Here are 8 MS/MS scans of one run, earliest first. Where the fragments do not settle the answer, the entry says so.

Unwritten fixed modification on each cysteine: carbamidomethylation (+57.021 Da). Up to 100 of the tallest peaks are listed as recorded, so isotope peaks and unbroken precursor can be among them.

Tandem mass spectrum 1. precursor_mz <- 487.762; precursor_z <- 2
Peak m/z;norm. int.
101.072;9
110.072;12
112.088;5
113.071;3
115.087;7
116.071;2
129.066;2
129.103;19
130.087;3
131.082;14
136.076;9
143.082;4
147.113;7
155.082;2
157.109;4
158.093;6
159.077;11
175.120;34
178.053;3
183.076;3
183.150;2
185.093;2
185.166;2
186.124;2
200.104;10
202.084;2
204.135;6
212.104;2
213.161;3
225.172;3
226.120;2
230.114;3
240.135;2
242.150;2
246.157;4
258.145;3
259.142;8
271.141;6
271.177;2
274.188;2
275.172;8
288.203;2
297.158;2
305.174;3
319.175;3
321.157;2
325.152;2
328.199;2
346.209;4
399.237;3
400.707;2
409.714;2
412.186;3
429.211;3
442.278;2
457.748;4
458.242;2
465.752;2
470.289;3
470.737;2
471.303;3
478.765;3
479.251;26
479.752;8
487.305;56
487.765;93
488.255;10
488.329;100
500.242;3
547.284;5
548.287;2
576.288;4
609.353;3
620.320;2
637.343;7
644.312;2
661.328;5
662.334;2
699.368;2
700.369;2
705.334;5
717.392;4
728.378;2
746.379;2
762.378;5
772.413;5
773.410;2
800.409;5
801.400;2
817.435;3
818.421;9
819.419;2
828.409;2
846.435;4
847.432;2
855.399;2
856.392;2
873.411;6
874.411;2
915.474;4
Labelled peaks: 175.120 -> y1 +R, 576.288 -> y4 +THY, 705.334 -> y5 +E, 818.421 -> y6 +L, 409.714 -> y6(2+), 399.237 -> b3 +RLE, 637.343 -> b5 +TH, 319.175 -> b5(2+), 800.409 -> b6 +Y, 400.707 -> b6(2+), 157.109 -> y1-18, 158.093 -> y1-17, 321.157 -> y2-17, 801.400 -> y6-17, 620.320 -> b5-17, 609.353 -> a5, 772.413 -> a6, 479.251 -> prec-17(2+), 487.765 -> prec(2+), 110.072 -> immonium H, 112.088 -> immonium R-17, 136.076 -> immonium Y, 479.752 -> prec-17(2+) iso1, 773.410 -> a6 iso1, 819.419 -> y6 iso1
Peptide call: RLETHYR
Confidence in the match: 90%
Formula: C42H67N15O12 | Share of listed intensity explained: 37% | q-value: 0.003 | Taxon: Homo sapiens | Measured neutral mass: 973.509 Da | Residues the ladder does not order: T4-H5

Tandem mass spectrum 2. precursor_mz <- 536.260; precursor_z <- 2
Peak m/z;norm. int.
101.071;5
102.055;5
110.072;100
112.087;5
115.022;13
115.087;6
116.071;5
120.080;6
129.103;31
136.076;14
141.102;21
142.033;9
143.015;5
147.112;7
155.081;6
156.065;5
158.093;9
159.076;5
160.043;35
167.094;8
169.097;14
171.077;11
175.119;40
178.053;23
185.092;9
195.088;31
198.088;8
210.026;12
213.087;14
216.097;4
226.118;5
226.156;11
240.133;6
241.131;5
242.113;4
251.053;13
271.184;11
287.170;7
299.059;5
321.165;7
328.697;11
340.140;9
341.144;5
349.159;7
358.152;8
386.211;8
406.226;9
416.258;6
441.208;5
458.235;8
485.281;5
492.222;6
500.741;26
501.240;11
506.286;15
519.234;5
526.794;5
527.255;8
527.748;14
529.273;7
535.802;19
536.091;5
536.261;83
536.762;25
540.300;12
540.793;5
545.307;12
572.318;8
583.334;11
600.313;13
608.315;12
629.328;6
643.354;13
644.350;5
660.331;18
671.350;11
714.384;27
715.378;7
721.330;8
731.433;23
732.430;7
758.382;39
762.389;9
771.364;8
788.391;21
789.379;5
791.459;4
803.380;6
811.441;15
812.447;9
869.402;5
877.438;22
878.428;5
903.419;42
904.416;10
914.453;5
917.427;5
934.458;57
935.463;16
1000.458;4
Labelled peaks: 175.119 -> y1 +R, 583.334 -> y5, 877.438 -> y7 +YM, 934.458 -> y8 +G, 195.088 -> b2 +HG, 358.152 -> b3 +Y, 158.093 -> y1-17, 917.427 -> y8-17, 340.140 -> b3-18, 167.094 -> a2, 527.255 -> prec-18(2+), 527.748 -> prec-17(2+), 536.261 -> prec(2+), 110.072 -> immonium H, 112.087 -> immonium R-17, 136.076 -> immonium Y, 341.144 -> b3-18 iso1, 536.762 -> prec(2+) iso1, 935.463 -> y8 iso1
Peptide call: HGYMGHLTR
Confidence in the match: 99%
Formula: C46H70N16O12S | Share of listed intensity explained: 35% | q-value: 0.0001 | Taxon: Homo sapiens | Measured neutral mass: 1070.505 Da | Residues the ladder does not order: G5-T8

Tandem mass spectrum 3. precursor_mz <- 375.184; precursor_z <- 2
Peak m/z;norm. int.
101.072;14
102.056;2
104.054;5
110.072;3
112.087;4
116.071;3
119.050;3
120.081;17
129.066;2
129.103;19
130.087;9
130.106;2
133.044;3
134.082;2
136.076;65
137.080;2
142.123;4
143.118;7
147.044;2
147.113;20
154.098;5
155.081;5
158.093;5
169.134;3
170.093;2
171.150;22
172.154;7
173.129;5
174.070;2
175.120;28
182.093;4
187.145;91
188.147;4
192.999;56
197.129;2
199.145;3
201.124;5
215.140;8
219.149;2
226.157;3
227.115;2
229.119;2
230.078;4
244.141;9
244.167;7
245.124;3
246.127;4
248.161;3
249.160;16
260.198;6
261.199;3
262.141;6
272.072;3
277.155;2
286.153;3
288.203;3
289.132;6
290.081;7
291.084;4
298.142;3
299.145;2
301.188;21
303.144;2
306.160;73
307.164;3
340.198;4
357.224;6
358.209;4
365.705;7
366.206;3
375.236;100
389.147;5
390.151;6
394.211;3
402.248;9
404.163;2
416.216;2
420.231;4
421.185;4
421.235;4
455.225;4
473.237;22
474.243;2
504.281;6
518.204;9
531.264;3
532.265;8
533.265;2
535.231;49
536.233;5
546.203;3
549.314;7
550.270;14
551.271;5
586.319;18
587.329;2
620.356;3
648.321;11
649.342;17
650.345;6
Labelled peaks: 147.113 -> y1 +K, 262.141 -> y2 +D, 535.231 -> y5 +ESG, 648.321 -> y6 +L, 215.140 -> b2 +TL, 129.103 -> y1-18, 130.087 -> y1-17, 197.129 -> b2-18, 187.145 -> a2, 102.056 -> immonium E, 130.106 -> y1-18 iso1, 188.147 -> a2 iso1, 536.233 -> y5 iso1
Peptide call: TLESGDK
Confidence in the match: 85%
Formula: C30H52N8O14 | Share of listed intensity explained: 23% | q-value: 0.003 | Taxon: Homo sapiens | Measured neutral mass: 748.353 Da | Residues the ladder does not order: E3-G5

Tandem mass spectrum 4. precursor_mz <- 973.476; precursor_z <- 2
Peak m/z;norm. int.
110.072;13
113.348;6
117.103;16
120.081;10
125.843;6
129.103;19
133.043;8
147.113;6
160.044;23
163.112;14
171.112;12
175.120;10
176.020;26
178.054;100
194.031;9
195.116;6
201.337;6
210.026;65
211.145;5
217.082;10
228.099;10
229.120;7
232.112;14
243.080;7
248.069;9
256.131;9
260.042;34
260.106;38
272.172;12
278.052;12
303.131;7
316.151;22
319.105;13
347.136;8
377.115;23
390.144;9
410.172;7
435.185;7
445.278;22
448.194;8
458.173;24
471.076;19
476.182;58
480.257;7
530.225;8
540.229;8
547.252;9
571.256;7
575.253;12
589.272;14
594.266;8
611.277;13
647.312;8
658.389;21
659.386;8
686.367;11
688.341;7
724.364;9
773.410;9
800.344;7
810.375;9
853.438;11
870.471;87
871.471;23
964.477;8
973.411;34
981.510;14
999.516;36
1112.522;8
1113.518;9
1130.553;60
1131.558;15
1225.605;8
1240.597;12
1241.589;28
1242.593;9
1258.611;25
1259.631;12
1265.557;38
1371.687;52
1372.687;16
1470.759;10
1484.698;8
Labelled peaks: 147.113 -> y1 +K, 445.278 -> y4 +NAL, 658.389 -> y6 +NV, 773.410 -> y7 +D, 870.471 -> y8 +P, 999.516 -> y9 +E, 1130.553 -> y10 +M, 1258.611 -> y11 +Q, 1371.687 -> y12 +L, 1470.759 -> y13 +V, 260.106 -> b2 +VC, 347.136 -> b3 +S, 476.182 -> b4 +E, 575.253 -> b5 +V, 688.341 -> b6 +L, 129.103 -> y1-18, 853.438 -> y8-17, 981.510 -> y9-18, 1113.518 -> y10-17, 1240.597 -> y11-18, 1241.589 -> y11-17, 458.173 -> b4-18, 232.112 -> a2, 547.252 -> a5, 964.477 -> prec-18(2+), 217.082 -> internal-SE, 229.120 -> internal-EV, 248.069 -> internal-CS, 316.151 -> internal-SEV, 377.115 -> internal-CSE, 611.277 -> internal-PDNVNA, 133.043 -> immonium C(cam), 659.386 -> y6 iso1, 871.471 -> y8 iso1, 1131.558 -> y10 iso1, 1242.593 -> y11-17 iso1, 1372.687 -> y12 iso1
Peptide call: VCSEVLQMEPDNVNALK
Confidence in the match: 99%
Formula: C81H136N22O29S2 | Share of listed intensity explained: 53% | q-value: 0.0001 | Taxon: Homo sapiens | Measured neutral mass: 1944.937 Da | Residues the ladder does not order: V1-C2, N12-V13, N14-L16

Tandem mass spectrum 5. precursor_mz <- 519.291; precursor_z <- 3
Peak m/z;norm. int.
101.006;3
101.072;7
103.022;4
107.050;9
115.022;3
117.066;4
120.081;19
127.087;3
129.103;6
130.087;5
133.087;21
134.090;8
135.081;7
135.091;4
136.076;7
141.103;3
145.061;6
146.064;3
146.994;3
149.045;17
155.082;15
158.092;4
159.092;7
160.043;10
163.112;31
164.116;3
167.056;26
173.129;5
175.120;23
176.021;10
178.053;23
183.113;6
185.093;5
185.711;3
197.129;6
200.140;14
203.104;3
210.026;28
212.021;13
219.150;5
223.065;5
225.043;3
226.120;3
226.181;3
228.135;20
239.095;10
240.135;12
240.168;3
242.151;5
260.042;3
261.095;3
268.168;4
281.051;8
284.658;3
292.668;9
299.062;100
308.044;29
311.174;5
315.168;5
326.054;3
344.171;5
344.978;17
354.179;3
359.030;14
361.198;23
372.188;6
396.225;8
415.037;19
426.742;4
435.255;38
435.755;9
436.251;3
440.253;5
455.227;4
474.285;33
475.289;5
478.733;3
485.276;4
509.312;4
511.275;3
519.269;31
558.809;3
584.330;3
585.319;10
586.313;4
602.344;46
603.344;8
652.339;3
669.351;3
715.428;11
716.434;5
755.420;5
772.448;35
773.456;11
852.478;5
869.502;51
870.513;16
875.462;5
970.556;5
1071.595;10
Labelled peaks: 175.120 -> y1 +R, 361.198 -> y2 +W, 474.285 -> y3 +I, 602.344 -> y4 +Q, 715.428 -> y5 +L, 772.448 -> y6 +G, 869.502 -> y7 +P, 435.255 -> y7(2+), 970.556 -> y8 +T, 1071.595 -> y9 +T, 145.061 -> b2 +GS, 372.188 -> b4 +LN, 485.276 -> b5 +I, 586.313 -> b6 +T, 158.092 -> y1-17, 344.171 -> y2-17, 585.319 -> y4-17, 755.420 -> y6-17, 852.478 -> y7-17, 426.742 -> y7-17(2+), 584.330 -> y10-17(2+), 240.135 -> b3-18, 354.179 -> b4-18, 669.351 -> b7-18, 117.066 -> a2, 268.168 -> internal-PGL, 315.168 -> internal-SLN, 396.225 -> internal-PGLQ, 509.312 -> internal-PGLQI, 101.072 -> immonium Q, 159.092 -> immonium W, 435.755 -> y7(2+) iso1, 475.289 -> y3 iso1, 603.344 -> y4 iso1, 716.434 -> y5 iso1, 773.456 -> y6 iso1
Peptide call: GSLNITTPGLQIWR
Confidence in the match: 99%
Formula: C70H114N20O20 | Share of listed intensity explained: 39% | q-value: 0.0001 | Taxon: Homo sapiens | Measured neutral mass: 1554.851 Da | Residues the ladder does not order: G1-S2, L3-N4

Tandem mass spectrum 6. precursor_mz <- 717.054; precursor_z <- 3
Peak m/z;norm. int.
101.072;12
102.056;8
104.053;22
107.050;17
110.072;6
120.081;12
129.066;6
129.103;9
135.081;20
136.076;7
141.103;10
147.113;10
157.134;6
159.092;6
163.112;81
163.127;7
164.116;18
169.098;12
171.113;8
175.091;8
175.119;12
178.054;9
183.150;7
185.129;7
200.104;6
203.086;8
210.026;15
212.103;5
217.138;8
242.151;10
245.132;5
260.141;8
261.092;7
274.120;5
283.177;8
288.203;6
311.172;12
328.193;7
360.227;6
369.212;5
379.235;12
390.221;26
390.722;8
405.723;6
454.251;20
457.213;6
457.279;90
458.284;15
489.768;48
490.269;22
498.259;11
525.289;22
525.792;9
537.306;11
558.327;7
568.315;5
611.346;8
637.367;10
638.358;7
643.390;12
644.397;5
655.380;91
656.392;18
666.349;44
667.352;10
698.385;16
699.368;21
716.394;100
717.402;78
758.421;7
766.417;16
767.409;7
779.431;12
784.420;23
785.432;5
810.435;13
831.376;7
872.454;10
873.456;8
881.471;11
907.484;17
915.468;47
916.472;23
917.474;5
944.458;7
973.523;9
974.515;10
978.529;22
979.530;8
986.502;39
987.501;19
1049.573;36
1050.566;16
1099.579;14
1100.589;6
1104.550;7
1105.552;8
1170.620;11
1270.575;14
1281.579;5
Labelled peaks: -
Peptide call: not identified
Measured neutral mass: 2148.140 Da

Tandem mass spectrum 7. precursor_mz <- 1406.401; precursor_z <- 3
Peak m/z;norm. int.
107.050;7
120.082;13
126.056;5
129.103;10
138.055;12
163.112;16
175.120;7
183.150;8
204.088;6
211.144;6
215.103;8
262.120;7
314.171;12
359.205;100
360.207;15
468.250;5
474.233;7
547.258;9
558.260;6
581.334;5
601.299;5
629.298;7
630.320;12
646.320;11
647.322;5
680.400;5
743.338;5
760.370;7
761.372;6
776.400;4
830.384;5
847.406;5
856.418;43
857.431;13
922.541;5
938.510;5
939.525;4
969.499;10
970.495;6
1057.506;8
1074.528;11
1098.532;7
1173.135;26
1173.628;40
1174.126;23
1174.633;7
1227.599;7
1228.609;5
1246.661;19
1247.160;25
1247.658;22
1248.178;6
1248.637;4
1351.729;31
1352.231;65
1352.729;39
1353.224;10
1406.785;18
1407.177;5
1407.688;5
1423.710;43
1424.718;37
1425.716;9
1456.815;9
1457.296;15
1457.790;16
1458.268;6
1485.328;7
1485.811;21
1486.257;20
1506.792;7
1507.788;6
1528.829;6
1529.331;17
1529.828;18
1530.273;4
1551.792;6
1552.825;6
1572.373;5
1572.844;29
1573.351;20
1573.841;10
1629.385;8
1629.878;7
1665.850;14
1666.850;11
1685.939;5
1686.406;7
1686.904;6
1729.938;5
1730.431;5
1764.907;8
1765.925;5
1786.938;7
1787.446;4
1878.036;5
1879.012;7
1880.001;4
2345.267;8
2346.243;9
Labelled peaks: 175.120 -> y1 +R, 359.205 -> y3 +PS, 474.233 -> y4 +D, 630.320 -> y6 +GV, 856.418 -> y8 +PE, 969.499 -> y9 +L, 1098.532 -> y10 +E, 1227.599 -> y11 +E, 1423.710 -> y13 +PV, 1551.792 -> y14 +K, 776.400 -> y14(2+), 1665.850 -> y15 +N, 1764.907 -> y16 +V, 1878.036 -> y17 +L, 2345.267 -> y21, 1173.135 -> y21(2+), 1246.661 -> y22(2+) +F, 1351.729 -> y24(2+) +PI, 1456.815 -> y26(2+) +PL, 1485.328 -> y27(2+) +G, 1528.829 -> y28(2+) +S, 1879.012 -> y35(2+), 215.103 -> b2 +VD, 314.171 -> b3 +V, 646.320 -> b6 +FNA, 760.370 -> b7 +N, 847.406 -> b8 +S, 1074.528 -> b10 +NL, 1729.938 -> b32(2+), 558.260 -> b5-17, 629.298 -> b6-17, 743.338 -> b7-17, 830.384 -> b8-17, 1057.506 -> b10-17, 183.150 -> internal-PL-28, 211.144 -> internal-PL, 262.120 -> internal-FN, 468.250 -> internal-PLEQ, 581.334 -> internal-PLEQL, 680.400 -> internal-PLEQLV, 120.082 -> immonium F, 360.207 -> y3 iso1, 647.322 -> b6 iso1, 761.372 -> b7 iso1, 970.495 -> y9 iso1, 1173.628 -> y21(2+) iso1, 1174.126 -> y21(2+) iso2, 1174.633 -> y21(2+) iso3, 1228.609 -> y11 iso1, 1247.160 -> y22(2+) iso1, 1247.658 -> y22(2+) iso2, 1352.231 -> y24(2+) iso1, 1352.729 -> y24(2+) iso2, 1353.224 -> y24(2+) iso3, 1424.718 -> y13 iso1, 1425.716 -> y13 iso2, 1529.331 -> y28(2+) iso1, 1529.828 -> y28(2+) iso2, 1666.850 -> y15 iso1, 1730.431 -> b32(2+) iso1, 1765.925 -> y16 iso1
Peptide call: VDVFNANSNLSSGPLPIFPLEQLVNKPVEELPEGVDPSR
Confidence in the match: 99%
Formula: C189H298N48O61 | Share of listed intensity explained: 72% | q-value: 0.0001 | Taxon: Homo sapiens | Measured neutral mass: 4216.181 Da | Residues the ladder does not order: V1-D2, N5-A6, N9-L10, P14-L15, P16-I17, P19-Q22, P27-V28, G34-V35, P37-S38

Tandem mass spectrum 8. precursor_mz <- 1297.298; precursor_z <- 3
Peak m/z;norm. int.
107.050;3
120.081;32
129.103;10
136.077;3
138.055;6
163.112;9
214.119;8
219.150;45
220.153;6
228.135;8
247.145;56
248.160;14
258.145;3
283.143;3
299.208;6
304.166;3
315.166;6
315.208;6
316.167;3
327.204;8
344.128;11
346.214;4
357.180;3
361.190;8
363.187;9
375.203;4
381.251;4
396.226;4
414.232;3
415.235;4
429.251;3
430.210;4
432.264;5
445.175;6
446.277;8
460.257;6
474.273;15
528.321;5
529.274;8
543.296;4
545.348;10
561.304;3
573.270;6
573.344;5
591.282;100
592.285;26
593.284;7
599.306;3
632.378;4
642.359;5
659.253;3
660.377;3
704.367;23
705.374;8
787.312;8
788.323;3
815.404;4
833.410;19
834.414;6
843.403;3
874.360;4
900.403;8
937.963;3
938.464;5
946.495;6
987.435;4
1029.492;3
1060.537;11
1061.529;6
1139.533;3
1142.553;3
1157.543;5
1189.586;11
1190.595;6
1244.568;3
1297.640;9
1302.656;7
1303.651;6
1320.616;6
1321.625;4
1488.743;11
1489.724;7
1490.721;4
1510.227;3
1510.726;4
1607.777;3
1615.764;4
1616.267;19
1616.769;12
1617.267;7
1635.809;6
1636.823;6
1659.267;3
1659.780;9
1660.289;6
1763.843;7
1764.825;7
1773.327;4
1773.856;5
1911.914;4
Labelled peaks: 248.160 -> y2 +TK, 363.187 -> y3 +D, 591.282 -> y5 +PM, 704.367 -> y6 +L, 833.410 -> y7 +E, 946.495 -> y8 +I, 1302.656 -> y11 +IEN, 1488.743 -> y13 +GE, 1635.809 -> y14 +F, 1763.843 -> y16 +GA, 1615.764 -> y28(2+), 1659.267 -> y29(2+) +S, 247.145 -> b2 +VF, 346.214 -> b3 +V, 460.257 -> b5 +GG, 573.344 -> b6 +L, 660.377 -> b7 +S, 1060.537 -> b11, 1189.586 -> b12 +E, 129.103 -> y1-18, 573.270 -> y5-18, 815.404 -> y7-18, 1157.543 -> y20-17(2+), 642.359 -> b7-18, 219.150 -> a2, 432.264 -> a5, 545.348 -> a6, 632.378 -> a7, 214.119 -> internal-VGG, 228.135 -> internal-NI, 258.145 -> internal-KE, 304.166 -> internal-FVG, 315.166 -> internal-GGLS, 327.204 -> internal-VGGL, 344.128 -> internal-PMD, 357.180 -> internal-IEN, 361.190 -> internal-FVGG, 445.175 -> internal-PMDT, 659.253 -> internal-PDTSEE, 120.081 -> immonium F, 136.077 -> immonium Y, 220.153 -> a2 iso1, 592.285 -> y5 iso1, 593.284 -> y5 iso2, 705.374 -> y6 iso1, 834.414 -> y7 iso1, 1190.595 -> b12 iso1, 1303.651 -> y11 iso1, 1636.823 -> y14 iso1, 1659.780 -> y29(2+) iso1, 1660.289 -> y29(2+) iso2
Peptide call: VFVGGLSPDTSEEQIKEYFGAFGEIENIELPMDTK
Confidence in the match: 99%
Formula: C175H265N39O59S | Share of listed intensity explained: 69% | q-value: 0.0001 | Taxon: Homo sapiens | Measured neutral mass: 3888.872 Da | Residues the ladder does not order: V1-F2, P8-S11, E13-F19, G20-A21, G23-E24, I25-N27, P31-M32, T34-K35

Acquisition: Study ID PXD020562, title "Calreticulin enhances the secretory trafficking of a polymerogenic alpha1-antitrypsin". The sample analysed here came from Homo sapiens. Experimental condition: strain: Huh7.5; material: hepatoma cells; treatment: transfected with eYFP-ATZ; extract: GFP-Trap pull-down of eYFP-ATZ. The proteins were cleaved with trypsin. The experiment used HCD for fragmentation.